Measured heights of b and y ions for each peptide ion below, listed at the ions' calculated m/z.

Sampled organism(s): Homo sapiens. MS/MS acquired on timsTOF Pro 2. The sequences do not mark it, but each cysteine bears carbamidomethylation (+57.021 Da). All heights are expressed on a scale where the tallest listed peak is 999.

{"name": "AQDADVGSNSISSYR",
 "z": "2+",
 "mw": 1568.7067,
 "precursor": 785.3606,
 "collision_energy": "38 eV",
 "masses": [512.246, 600.262, 625.330, 657.284, 712.362, 826.405, 858.359, 913.437, 970.459, 1255.591],
 "heights": [464, 544, 562, 553, 999, 419, 214, 170, 473, 89],
 "ion": ["y4", "b6", "y5", "b7", "y6", "y7", "b9", "y8", "y9", "y12"]}

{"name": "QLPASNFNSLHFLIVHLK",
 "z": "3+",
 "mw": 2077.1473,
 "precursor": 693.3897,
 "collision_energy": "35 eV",
 "masses": [397.256, 496.324, 609.408, 734.427, 791.449, 834.965, 869.561, 870.483, 919.010, 1320.779],
 "heights": [177, 250, 298, 387, 596, 362, 81, 419, 999, 89],
 "ion": ["y3", "y4", "y5", "y12^2", "y13^2", "y14^2", "y7", "y15^2", "y16^2", "y11"]}

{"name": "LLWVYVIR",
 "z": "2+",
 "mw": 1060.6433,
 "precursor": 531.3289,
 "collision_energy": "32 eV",
 "masses": [387.271, 413.255, 512.323, 550.335, 649.403, 835.482, 948.567],
 "heights": [500, 289, 276, 579, 999, 868, 302],
 "ion": ["y3", "b3", "b4", "y4", "y5", "y6", "y7"]}

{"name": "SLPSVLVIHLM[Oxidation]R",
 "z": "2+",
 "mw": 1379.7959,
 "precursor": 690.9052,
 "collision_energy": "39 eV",
 "masses": [572.297, 597.361, 685.381, 784.450, 897.534, 1083.634, 1180.687],
 "heights": [166, 999, 703, 647, 906, 851, 166],
 "ion": ["y4", "b6", "y5", "y6", "y7", "y9", "y10"]}

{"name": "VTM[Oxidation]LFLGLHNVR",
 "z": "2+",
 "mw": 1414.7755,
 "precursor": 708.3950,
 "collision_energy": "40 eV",
 "masses": [348.159, 388.230, 461.243, 525.289, 608.311, 638.373, 695.395, 721.395, 808.479, 955.547, 1068.631, 1215.667],
 "heights": [749, 196, 178, 624, 428, 624, 803, 339, 874, 999, 410, 446],
 "ion": ["b3", "y3", "b4", "y4", "b5", "y5", "y6", "b6", "y7", "y8", "y9", "y10"]}